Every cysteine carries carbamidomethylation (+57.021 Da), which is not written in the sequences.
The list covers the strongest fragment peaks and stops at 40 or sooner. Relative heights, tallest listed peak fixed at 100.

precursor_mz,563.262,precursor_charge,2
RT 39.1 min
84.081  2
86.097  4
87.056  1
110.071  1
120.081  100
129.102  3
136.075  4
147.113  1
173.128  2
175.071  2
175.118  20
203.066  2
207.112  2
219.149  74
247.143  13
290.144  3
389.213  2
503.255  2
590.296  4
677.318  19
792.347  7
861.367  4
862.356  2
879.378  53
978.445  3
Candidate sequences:
#1 FVSDSSNVDR 0.99
Mods: none
Intensity explained: 93%
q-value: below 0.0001
Source protein: Suppressor of tumorigenicity 14 protein homolog (st14a, A0A8M1N8U6)
Species: Danio rerio
Measured neutral mass: 1124.509 Da
Residues the ladder does not order: none
Identified fragments:
y1	175.12
y2	290.14
y3	389.21
y4	503.26
y6	677.32
y7	792.35
y8	879.38
y9	978.45
b2	247.14
y8-H2O	861.37
y8-NH3	862.36
a2	219.15
internal SS	175.07
internal SD	203.07
immonium N	87.06
immonium F	120.08

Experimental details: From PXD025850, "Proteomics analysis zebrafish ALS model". The sample was obtained from Danio rerio. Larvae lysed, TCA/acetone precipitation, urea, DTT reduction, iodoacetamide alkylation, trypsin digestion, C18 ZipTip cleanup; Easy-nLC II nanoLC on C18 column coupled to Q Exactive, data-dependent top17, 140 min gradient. Conditions of this sample: material: whole larvae; time: 6 days post fertilization. Cleavage enzyme: trypsin. Note that the instrument was Q Exactive.